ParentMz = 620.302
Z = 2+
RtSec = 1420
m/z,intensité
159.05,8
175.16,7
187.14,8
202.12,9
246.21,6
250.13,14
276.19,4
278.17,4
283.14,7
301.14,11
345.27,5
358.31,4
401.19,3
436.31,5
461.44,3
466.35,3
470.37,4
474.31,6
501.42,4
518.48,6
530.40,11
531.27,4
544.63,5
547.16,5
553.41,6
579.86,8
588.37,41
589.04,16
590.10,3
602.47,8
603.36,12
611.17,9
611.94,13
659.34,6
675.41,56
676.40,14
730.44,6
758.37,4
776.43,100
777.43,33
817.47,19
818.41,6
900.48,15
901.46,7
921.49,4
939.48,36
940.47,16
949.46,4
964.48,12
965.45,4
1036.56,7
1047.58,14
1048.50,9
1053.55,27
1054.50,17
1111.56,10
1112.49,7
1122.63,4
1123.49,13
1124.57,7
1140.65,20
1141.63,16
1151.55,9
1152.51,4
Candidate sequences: {"VSNYTSNEVAR": 0.99}
Calculated mass: 1238.5891 Da; Intensity explained: 66%; Bond coverage: 10 of 10; Precursor neutral mass: 1238.589 Da; Order not fixed by the main ion series: none
Matched peaks: 159.05 a2; 175.16 y1; 187.14 b2; 246.21 y2; 283.14 b3-H2O; 301.14 b3; 345.27 y3; 436.31 a4; 470.37 y8²⁺; 474.31 y4; 588.37 y5; 611.17 precursor-H2O²⁺; 675.41 y6; 676.40 y6 iso1; 758.37 y7-H2O; 776.43 y7; 777.43 y7 iso1; 921.49 y8-H2O; 939.48 y8; 940.47 y8 iso1; 1036.56 y9-NH3; 1047.58 b10-H2O; 1053.55 y9; 1054.50 y9 iso1; 1122.63 y10-H2O; 1123.49 y10-NH3; 1124.57 y10-NH3 iso1; 1140.65 y10; 1141.63 y10 iso1

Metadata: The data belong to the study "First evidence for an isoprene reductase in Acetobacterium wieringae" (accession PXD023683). Experimental condition: organism: enrichment culture (Acetobacterium wieringae and Comamonas sp.); material: cells; medium: H2/bicarbonate minimal medium; treatment: no isoprene; time: 10 days. The protease here was trypsin. The instrument was Orbitrap Fusion Lumos, and the fragmentation method was HCD. Low-resolution MS/MS; allow 0.5 m/z on fragment masses.